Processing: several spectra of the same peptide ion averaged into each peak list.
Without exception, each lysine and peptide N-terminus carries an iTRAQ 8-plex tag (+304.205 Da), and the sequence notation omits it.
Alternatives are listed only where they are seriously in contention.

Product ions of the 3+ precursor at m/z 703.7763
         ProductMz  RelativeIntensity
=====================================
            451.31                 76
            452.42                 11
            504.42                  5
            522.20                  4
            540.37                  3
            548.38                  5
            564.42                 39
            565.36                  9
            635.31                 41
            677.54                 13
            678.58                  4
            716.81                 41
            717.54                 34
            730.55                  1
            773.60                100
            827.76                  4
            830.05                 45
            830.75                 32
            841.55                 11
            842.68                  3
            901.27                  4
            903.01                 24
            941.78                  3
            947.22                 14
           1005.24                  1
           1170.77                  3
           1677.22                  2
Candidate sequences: {"VVPITLDQVYLLK": "good"}
Elemental formula: C86[13C]14H169N21[15N]2O25
Bond coverage: 6 of 12
Source protein: Protein TIC 22, chloroplastic (TIC22, Q9SZB2)
Organism: Arabidopsis thaliana
Order taken from the database: V1-D7
Identified fragments:
ion	m/z
b11²⁺	773.60
y1	451.31
b12²⁺	830.05
b9²⁺	635.31
b10²⁺	716.81
y2	564.42
y3	677.54
y1 iso1	452.42
y2 iso1	565.36
b7²⁺	522.20
y3 iso1	678.58
b8	1170.77

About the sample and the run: In terms of species, the sample is from Arabidopsis thaliana. The experiment used CID for fragmentation. Fragments were measured at unit resolution, so match them within 0.5 m/z.